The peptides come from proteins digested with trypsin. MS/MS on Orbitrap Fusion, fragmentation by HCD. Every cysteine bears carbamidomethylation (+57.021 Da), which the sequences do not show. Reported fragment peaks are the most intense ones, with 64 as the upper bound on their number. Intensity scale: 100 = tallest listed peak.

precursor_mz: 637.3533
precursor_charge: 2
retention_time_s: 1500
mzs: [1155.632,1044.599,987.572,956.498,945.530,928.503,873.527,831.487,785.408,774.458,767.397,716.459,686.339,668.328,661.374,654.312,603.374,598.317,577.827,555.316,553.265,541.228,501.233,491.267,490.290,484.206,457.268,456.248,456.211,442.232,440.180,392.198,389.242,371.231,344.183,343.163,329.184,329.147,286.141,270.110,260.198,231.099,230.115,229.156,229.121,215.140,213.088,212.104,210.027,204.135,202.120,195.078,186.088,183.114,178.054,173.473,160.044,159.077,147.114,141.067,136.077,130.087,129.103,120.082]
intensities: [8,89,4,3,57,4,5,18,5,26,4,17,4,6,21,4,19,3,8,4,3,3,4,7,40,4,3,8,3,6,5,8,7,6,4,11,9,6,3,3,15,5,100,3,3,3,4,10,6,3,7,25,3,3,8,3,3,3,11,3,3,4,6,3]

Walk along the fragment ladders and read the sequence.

Converting the precursor at m/z 637.3533 (2+) to neutral mass gives 1272.692 Da.

y-ion series, C-terminus onward, starting at 19.018 (water plus a proton):
y1 147.114: +128.096 = K
y2 260.198: +113.084 = L/I
y3 389.242: +129.044 = E
y4 490.290: +101.048 = T
y5 603.374: +113.084 = L/I
y6 716.459: +113.085 = L/I
y7 831.487: +115.028 = D
y8 945.530: +114.043 = N
y9 1044.599: +99.069 = V
Intact peptide (MH+) less the final y ion: 229.10 = a gap, perhaps Q + T

Reading the b ions from the N-terminus, with a proton (1.007) as the start:
b2 230.115: +229.108 = a gap, perhaps Q + T
b3 329.184: +99.069 = V

Sequence with mass gaps: <gap 229.108>VNDLLTELK. L = Leu or Ile.

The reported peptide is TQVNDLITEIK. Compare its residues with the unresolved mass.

Gap 229.108 -> TQ (229.106)
Its calculated mass is 1272.693 Da, and the precursor gives 1272.692.

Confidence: 99%
Marked peaks: y1 147.114, y2 260.198, y3 389.242, y4 490.290, y5 603.374, y6 716.459, y7 831.487, y8 945.530, y9 1044.599, b2 230.115, b3 329.184, y1-H2O 129.103, y1-NH3 130.087, y3-H2O 371.231, y8-NH3 928.503, y10-NH3 1155.632, y10-H2O^2 577.827, b2-H2O 212.104, b2-NH3 213.088, b5-NH3 541.228, b6-NH3 654.312, b7-NH3 767.397, a2 202.120, internal IT 215.140, internal DL 229.121, internal TE 231.099, internal VND 329.147, internal NDL 343.163, internal ITE 344.183, internal VNDL 442.232, internal NDLI 456.248, internal LITE 457.268